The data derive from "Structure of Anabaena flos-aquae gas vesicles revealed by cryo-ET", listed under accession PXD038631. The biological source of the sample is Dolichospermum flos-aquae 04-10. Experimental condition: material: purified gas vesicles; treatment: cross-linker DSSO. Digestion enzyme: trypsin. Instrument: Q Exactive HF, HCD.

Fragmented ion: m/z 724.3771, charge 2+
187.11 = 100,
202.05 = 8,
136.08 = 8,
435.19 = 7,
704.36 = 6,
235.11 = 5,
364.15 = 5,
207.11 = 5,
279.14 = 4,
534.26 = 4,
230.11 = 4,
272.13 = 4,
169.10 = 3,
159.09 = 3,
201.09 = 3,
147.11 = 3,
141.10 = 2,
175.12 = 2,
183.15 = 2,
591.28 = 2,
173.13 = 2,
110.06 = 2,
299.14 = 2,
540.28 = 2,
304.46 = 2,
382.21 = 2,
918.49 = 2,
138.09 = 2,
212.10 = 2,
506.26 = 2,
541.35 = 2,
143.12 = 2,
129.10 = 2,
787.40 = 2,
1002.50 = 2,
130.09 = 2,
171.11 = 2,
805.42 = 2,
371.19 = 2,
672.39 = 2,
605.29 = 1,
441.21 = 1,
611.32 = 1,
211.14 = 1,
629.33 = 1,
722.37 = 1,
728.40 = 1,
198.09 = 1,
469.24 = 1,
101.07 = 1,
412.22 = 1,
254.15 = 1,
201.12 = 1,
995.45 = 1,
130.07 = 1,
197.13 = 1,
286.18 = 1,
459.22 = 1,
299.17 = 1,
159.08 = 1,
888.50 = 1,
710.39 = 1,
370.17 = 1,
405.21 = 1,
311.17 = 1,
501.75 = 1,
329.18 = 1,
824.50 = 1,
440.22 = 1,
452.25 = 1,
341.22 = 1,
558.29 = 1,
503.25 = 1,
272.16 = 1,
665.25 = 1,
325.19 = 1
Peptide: YAEAVGLTQSAAVPA - 98%
Modified residues: none | Mass error: +2.9 ppm | Bonds covered: 9 of 14 | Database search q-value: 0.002 | Protein: Gas vesicle structural protein GvpA (gvpA, A0ACC7S0I8) | Location: 57-71 | Protein's organism: Dolichospermum flos-aquae
Fragment annotation: immonium Q at 101.07 | immonium Y at 136.08 | int AV-CO at 143.12 | int SA at 159.08 | y2-H2O at 169.10 | int AV at 171.11 | y2 at 187.11 | int VP at 197.13 | int AE at 201.09 | a2 at 207.11 | int TQ-H2O at 212.10 | int TQ at 230.11 | b2 at 235.11 | int GLT-H2O at 254.15 | int AEA at 272.13 | int GLT at 272.16 | y3 at 286.18 | int SAAV at 329.18 | int AVGL at 341.22 | b3 at 364.15 | int AEAV at 371.19 | b4 at 435.19 | a5 at 506.26 | b5 at 534.26 | b6 at 591.28 | b7 at 704.36 | b8-H2O at 787.40 | b8 at 805.42 | b10-H2O at 1002.50